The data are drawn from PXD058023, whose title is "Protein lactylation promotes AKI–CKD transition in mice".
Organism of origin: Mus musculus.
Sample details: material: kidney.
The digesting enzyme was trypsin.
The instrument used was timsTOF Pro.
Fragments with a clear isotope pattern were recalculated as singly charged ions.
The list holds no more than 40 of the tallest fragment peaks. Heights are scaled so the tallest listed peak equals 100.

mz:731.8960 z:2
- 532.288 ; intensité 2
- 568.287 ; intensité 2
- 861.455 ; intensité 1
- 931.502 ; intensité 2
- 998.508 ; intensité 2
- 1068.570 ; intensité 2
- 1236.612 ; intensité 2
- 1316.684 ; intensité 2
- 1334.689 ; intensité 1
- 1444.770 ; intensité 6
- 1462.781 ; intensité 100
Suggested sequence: LLTHHK(+86.04)DHFTK
Probability correct: 0.40
Measured neutral mass: 1461.777 Da
Assigned peaks:
y4 532.288
y6 861.455
y7 998.508
y8^2 568.287
y9 1236.612
b7 931.502
b8 1068.570
b10 1316.684
p 1462.781